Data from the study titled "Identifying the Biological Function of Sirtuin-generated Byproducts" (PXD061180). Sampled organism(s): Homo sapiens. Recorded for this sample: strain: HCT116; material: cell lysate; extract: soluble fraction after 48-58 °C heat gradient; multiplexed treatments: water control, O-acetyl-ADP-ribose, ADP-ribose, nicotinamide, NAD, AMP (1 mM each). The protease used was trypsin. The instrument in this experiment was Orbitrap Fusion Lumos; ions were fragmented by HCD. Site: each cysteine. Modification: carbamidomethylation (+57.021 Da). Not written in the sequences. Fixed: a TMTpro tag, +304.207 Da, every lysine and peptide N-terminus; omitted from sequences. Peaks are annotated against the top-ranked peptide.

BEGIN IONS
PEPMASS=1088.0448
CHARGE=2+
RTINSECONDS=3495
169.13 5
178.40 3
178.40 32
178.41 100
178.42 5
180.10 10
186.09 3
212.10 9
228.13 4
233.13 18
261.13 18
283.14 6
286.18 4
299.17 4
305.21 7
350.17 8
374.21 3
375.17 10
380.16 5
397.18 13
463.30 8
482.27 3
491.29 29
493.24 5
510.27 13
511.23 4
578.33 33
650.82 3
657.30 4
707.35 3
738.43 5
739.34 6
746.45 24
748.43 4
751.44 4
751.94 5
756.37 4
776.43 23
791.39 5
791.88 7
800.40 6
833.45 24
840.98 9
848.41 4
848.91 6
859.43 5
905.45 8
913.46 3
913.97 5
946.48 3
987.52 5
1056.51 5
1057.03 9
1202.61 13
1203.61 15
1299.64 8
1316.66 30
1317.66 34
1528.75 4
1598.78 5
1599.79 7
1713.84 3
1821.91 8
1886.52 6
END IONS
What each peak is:
350.17 → y3
859.43 → y8
491.29 → b1
578.33 → b2
776.43 → b4
833.45 → b5
987.52 → b7
1202.61 → b9
1316.66 → b10
1598.78 → b13
286.18 → y3-CH4SO
1299.64 → b10-NH3
463.30 → a1
748.43 → a4
212.10 → int GPG
283.14 → int PNA
299.17 → int ANL
374.21 → int LM[Oxidation]L
375.17 → int NLM[Oxidation]
397.18 → int NPNA
510.27 → int PNANL
657.30 → int PNANLM[Oxidation]
305.21 → cleaved tag
1203.61 → b9 13C
1317.66 → b10 13C
1599.79 → b13 13C
Leading candidate: WSPTGPGTNNPNANLM[Oxidation]LA (prob. 0.99)
PTMs: oxidation on M16
Calculated mass: 2174.0751 Da
Precursor mass error: -0.0 ppm
Explained intensity: 47%
From protein: F-box-like/WD repeat-containing protein TBL1XR1 (TBL1XR1, Q9BZK7)
Position in protein: 399-416
Taxon: Homo sapiens
Measured neutral mass: 2174.075 Da
Residues whose order the peaks leave open: P3-T4, P6-G7, T8-N9, P11-A13, N14-L15, M16-A18